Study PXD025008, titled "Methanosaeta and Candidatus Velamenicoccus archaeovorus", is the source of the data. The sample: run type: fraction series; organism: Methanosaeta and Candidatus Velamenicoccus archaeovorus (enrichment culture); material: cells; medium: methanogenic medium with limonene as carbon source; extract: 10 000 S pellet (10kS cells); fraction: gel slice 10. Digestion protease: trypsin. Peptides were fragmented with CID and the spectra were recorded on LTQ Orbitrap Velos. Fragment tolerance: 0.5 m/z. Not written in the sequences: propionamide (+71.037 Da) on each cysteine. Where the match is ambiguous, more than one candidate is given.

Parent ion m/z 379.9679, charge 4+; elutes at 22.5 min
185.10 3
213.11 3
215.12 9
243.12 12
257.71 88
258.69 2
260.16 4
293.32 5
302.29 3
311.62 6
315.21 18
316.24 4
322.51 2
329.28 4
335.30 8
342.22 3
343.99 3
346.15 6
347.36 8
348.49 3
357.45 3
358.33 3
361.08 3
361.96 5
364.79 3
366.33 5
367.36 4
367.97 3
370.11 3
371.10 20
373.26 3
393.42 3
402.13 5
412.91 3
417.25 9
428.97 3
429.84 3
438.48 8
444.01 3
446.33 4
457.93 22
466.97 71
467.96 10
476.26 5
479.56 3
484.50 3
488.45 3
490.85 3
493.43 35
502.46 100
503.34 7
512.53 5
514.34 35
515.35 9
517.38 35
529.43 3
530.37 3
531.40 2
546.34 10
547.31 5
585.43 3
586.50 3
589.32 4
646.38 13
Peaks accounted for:
346.15 → y3
417.25 → y4
514.34 → y5
257.71 → y5(2+)
466.97 → b8(2+)
502.46 → b9(2+)
335.30 → b9(3+)
493.43 → b9-H2O(2+)
515.35 → y5 M+1
Assignment: EKHVPVIEAPAQAK, probability 0.98
Mods: none
Calculated mass: 1515.8409 Da
Intensity explained: 53%
Cleavages seen: 4 of 13
Measured neutral mass: 1515.842 Da
Stretches of unproven order: E1-E8, Q12-K14